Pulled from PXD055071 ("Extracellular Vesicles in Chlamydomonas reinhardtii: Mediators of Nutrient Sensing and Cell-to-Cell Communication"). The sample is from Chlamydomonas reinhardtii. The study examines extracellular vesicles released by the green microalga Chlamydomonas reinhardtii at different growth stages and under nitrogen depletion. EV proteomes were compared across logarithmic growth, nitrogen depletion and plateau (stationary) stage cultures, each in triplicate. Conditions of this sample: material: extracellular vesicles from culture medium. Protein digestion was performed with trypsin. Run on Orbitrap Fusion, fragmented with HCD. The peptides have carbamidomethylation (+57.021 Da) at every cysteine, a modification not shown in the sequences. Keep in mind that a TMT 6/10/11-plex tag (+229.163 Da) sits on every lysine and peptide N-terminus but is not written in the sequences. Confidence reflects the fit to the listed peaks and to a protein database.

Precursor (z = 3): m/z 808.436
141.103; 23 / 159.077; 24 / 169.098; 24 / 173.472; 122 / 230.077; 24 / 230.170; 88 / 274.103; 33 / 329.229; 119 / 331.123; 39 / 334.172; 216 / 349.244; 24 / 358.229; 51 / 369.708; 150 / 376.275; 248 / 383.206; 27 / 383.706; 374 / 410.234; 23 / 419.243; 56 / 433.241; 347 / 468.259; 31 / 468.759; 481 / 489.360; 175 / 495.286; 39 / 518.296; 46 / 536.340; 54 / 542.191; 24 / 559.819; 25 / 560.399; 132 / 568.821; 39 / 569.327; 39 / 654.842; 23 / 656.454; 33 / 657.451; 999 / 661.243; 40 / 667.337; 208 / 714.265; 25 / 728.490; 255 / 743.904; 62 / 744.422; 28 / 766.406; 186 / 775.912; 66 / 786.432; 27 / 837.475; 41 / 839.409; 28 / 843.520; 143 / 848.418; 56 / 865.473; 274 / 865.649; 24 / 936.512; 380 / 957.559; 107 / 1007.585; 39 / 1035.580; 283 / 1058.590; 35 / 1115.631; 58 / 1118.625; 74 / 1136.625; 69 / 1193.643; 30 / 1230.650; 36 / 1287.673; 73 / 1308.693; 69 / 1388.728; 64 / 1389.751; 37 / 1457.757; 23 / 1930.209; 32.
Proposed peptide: QHGDVVAVTGDGTNDAPALK
Match confidence: secure, 99%
Other contenders: none found
Mods: only the fixed ones; Calculated monoisotopic mass: 2422.2858 Da; Intensity explained: 87%; Backbone bonds with an ion: 17 of 19; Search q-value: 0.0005; Taxon: Chlamydomonas reinhardtii
Peak assignments: 376.275 [y1 +K], 489.360 [y2 +L], 560.399 [y3 +A], 657.451 [y4 +P], 329.229 [y4++], 728.490 [y5 +A], 843.520 [y6 +D], 957.559 [y7 +N], 1115.631 [y9 +GT], 1230.650 [y10 +D], 1287.673 [y11 +G], 1388.728 [y12 +T], 358.229 [b1 +Q], 495.286 [b2 +H], 667.337 [b4 +GD], 334.172 [b4++], 766.406 [b5 +V], 383.706 [b5++], 865.473 [b6 +V], 433.241 [b6++], 936.512 [b7 +A], 468.759 [b7++], 1035.580 [b8 +V], 518.296 [b8++], 1136.625 [b9 +T], 568.821 [b9++], 1193.643 [b10 +G], 1308.693 [b11 +D], 654.842 [b11++], 848.418 [b15++], 1118.625 [b9-H2O], 559.819 [b9-H2O++], 839.409 [b15-H2O++], 837.475 [a6], 1007.585 [a8], 141.103 [int AP-CO], 159.077 [int TG], 169.098 [int AP], 230.077 [int ND], 274.103 [int TGD], 331.123 [int TND], 230.170 [intact tag], 569.327 [b9++ isotope]